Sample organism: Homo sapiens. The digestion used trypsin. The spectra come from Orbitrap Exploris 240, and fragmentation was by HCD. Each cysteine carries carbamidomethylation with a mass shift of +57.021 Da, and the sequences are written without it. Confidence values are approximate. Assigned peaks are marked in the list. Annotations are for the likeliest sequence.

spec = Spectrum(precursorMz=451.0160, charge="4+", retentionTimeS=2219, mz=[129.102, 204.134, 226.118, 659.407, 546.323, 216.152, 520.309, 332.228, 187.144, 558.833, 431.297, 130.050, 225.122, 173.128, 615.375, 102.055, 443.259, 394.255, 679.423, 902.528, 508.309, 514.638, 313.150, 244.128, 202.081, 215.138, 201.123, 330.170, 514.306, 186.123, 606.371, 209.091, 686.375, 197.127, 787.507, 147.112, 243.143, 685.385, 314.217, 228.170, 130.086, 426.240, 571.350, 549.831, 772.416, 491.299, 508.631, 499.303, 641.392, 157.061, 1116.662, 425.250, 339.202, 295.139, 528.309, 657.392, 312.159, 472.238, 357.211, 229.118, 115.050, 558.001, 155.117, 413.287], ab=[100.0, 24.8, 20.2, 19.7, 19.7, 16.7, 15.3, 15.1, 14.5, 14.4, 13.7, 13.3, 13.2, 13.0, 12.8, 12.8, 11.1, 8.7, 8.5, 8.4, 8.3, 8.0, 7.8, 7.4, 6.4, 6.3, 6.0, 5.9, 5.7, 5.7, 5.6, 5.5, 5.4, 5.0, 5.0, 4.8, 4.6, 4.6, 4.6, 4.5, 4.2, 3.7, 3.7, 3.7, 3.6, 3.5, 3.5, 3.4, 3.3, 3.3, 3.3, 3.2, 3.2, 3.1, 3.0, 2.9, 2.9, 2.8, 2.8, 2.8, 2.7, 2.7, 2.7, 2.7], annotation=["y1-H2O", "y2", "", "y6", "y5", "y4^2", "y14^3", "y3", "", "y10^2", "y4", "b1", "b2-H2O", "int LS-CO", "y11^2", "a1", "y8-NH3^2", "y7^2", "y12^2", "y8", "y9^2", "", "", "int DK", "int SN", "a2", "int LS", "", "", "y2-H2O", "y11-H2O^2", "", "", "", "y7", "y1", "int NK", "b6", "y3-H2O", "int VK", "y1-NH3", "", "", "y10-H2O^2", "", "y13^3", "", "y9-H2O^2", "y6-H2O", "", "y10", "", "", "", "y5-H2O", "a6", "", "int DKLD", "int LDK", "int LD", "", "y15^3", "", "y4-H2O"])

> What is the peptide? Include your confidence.
[+42.0106]-SLSNKLTLDKLDVKGK
Estimated probability: 0.99

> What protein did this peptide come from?
Phosphoglycerate kinase 1 (PGK1, P00558), residues 2 to 17.

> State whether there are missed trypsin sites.
Missed sites: 3, after K5, K10 and K14.

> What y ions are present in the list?
y1, y2, y3, y4, y5, y6, y7, y8, y9, y10, y11, y12, y13, y14 and y15.